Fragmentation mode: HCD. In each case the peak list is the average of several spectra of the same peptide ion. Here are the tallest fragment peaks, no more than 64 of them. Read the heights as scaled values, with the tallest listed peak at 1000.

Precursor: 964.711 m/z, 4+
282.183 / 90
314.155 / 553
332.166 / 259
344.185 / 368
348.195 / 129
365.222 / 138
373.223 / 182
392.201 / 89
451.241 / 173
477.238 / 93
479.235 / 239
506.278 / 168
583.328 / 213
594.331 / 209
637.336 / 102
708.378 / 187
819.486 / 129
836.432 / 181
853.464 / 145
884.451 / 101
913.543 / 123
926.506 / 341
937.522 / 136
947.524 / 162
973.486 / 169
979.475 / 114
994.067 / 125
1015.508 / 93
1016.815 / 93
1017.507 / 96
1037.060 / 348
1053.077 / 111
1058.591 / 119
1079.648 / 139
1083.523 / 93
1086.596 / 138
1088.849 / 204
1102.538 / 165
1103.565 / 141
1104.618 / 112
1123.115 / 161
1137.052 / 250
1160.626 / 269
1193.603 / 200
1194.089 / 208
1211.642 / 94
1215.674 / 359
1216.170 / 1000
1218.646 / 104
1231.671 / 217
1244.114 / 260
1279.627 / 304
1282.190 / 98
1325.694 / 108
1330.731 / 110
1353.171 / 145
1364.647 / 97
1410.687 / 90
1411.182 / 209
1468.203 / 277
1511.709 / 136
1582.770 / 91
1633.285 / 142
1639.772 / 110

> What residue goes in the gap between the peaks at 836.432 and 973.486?
Measured gap 137.054 versus residue mass 137.059: a match to histidine (H).

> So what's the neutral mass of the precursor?
Applying (m/z − 1.00728) × 4 yields 3854.815 Da.

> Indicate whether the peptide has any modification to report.
Yes: deamidation on N9.

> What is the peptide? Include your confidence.
MTVFITDLN(deam)DFATINEVYKQFFDEHQATYPTR
Match confidence: secure, 99%

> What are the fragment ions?
314.16 (b3-H2O); 332.17 (b3); 348.20 (int(TVF)); 373.22 (y3); 451.24 (a4); 477.24 (int(FITD)); 479.24 (b4); 637.34 (y5); 708.38 (y6); 836.43 (y7); 884.45 (y14++); 973.49 (y8); 1015.51 (y16++); 1016.82 (y25+++); 1088.85 (y27+++); 1102.54 (y9); 1137.05 (y18++); 1193.60 (y19++); 1194.09 (y19++ M+1); 1244.11 (y20++); 1279.63 (y21++); 1353.17 (y22++); 1364.65 (y11); 1410.69 (y23++); 1411.18 (y23++ M+1); 1468.20 (y24++); 1511.71 (y12); 1639.77 (y13)

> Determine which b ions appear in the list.
b3 and b4.

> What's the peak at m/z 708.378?
It is y6 at m/z 708.378: the last 6 residues (ATYPTR), charge 1+.